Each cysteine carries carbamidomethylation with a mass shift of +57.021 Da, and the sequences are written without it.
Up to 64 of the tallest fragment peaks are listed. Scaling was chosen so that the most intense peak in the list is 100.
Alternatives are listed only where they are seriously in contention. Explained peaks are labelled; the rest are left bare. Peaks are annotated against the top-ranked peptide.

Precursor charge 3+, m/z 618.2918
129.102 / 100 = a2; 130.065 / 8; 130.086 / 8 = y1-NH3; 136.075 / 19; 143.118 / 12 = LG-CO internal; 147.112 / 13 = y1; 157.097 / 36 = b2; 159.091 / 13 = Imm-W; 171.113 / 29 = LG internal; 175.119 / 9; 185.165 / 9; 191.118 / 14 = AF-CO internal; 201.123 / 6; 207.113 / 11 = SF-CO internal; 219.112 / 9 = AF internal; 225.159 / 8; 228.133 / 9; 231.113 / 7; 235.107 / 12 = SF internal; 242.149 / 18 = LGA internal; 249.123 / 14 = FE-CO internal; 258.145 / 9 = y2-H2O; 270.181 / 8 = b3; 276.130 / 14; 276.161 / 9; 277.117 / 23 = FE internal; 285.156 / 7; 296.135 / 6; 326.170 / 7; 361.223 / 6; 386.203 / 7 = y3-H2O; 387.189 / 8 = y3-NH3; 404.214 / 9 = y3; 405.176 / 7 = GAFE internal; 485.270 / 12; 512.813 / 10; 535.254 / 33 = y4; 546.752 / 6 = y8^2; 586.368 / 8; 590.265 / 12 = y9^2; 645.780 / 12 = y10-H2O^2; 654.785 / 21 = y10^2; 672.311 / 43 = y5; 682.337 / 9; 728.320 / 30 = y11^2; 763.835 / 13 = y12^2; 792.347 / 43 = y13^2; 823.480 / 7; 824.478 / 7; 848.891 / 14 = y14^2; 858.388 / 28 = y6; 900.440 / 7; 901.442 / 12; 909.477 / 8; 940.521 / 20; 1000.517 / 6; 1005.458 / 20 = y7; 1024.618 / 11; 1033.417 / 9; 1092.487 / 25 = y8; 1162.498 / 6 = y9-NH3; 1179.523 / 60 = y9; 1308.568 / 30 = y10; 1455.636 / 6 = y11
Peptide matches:
#1 GVLGAFESSFWHMQEK 0.99
Mods: none; Calculated mass: 1851.8614 Da; Error: -4.2 ppm; Cleavages seen: 13 of 15; Protein: Laminin subunit beta-2 (LAMB2, P55268); Precursor neutral mass: 1851.854 Da; Order not fixed by the main ion series: G1-V2, Q14-E15

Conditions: Organism: Homo sapiens. Sample details: material: lung tissue; clinical group: lung adenocarcinoma tumor; method: nanoLC-MS/MS, Q Exactive Plus, data-dependent, label-free. MS/MS fragmentation: HCD.